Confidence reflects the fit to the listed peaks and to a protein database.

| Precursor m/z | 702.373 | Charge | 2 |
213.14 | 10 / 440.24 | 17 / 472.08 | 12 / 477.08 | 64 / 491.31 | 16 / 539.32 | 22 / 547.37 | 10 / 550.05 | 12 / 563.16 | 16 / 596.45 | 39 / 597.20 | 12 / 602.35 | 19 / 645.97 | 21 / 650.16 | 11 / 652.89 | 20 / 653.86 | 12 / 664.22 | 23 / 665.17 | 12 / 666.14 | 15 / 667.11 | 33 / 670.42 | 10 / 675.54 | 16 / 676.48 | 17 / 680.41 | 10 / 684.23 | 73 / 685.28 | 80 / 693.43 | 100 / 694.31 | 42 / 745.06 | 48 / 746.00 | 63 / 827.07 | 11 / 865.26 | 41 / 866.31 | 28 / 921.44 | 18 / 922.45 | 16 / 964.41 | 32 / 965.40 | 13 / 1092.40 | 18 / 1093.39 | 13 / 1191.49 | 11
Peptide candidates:
#1 VLVQVNTSGEETK 0.99
Elemental formula: C59H102N16O23
Calculated mass: 1402.7304 Da
Share of listed intensity explained: 37%
Bond coverage: 7 of 12
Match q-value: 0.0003
Observed mass: 1402.731 Da
Order not fixed by the main ion series: N6-T7, G9-K13
Peak labels:
213.14 | 10 (b2) / 440.24 | 17 (b4) / 472.08 | 12 (?) / 477.08 | 64 (?) / 491.31 | 16 (?) / 539.32 | 22 (b5) / 547.37 | 10 (?) / 550.05 | 12 (?) / 563.16 | 16 (y5) / 596.45 | 39 (y11^2) / 597.20 | 12 (?) / 602.35 | 19 (?) / 645.97 | 21 (?) / 650.16 | 11 (y6) / 652.89 | 20 (y12^2) / 653.86 | 12 (?) / 664.22 | 23 (?) / 665.17 | 12 (?) / 666.14 | 15 (?) / 667.11 | 33 (?) / 670.42 | 10 (?) / 675.54 | 16 (?) / 676.48 | 17 (?) / 680.41 | 10 (?) / 684.23 | 73 (?) / 685.28 | 80 (?) / 693.43 | 100 (precursor-H2O^2) / 694.31 | 42 (?) / 745.06 | 48 (?) / 746.00 | 63 (?) / 827.07 | 11 (?) / 865.26 | 41 (y8) / 866.31 | 28 (y8 M+1) / 921.44 | 18 (?) / 922.45 | 16 (?) / 964.41 | 32 (y9) / 965.40 | 13 (y9 M+1) / 1092.40 | 18 (y10) / 1093.39 | 13 (y10 M+1) / 1191.49 | 11 (y11)

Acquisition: The digesting enzyme was trypsin. Fragmentation type: CID. Fragment m/z values are accurate only to about 0.5.